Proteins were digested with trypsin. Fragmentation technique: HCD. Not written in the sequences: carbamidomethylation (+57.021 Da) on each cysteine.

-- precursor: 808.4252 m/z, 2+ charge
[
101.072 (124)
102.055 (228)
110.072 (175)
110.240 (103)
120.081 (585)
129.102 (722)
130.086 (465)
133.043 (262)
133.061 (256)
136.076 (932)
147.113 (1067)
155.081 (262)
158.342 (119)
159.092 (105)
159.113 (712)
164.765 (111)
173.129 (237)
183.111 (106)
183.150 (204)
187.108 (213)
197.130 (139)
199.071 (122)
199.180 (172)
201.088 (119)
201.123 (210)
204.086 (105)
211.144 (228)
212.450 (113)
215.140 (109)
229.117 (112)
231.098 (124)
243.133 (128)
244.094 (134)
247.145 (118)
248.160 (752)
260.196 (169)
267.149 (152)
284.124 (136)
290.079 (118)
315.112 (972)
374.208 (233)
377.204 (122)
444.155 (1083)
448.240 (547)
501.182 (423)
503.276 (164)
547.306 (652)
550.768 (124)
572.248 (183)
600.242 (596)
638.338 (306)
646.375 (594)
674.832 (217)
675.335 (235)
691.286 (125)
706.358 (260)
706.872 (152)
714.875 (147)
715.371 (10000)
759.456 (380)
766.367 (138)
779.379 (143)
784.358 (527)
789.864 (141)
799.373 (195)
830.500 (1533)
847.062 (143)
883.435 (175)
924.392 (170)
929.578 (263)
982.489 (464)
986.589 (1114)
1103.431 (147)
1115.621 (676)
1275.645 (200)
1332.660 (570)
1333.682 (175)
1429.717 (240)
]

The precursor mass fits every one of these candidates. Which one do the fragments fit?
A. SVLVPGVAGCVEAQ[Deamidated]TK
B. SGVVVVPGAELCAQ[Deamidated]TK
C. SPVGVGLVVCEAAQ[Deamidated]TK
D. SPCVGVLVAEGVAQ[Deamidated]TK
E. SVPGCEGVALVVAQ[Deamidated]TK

E; SVPGCEGVALVVAQ[Deamidated]TK.

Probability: 99%
Ions assigned:
- 102.055: immonium E
- 129.102: y1-H2O+
- 130.086: y1-NH3+
- 133.043: immonium C(cam)
- 147.113: y1+
- 155.081: int(PG)
- 159.113: a2+
- 187.108: b2+
- 197.130: int(VP)
- 201.088: int(AQ[Deamidated])
- 231.098: int(Q[Deamidated]T)
- 248.160: y2+
- 290.079: int(CE)
- 315.112: int(PGC)
- 377.204: y3+
- 444.155: int(PGCE)
- 448.240: y4+
- 547.306: y5+
- 600.242: int(PGCEGV)
- 638.338: y12++
- 646.375: y6+
- 706.358: y14-H2O++
- 715.371: y14++
- 759.456: y7+
- 830.500: y8+
- 929.578: y9+
- 986.589: y10+
- 1115.621: y11+
- 1275.645: y12+
- 1332.660: y13+
- 1429.717: y14+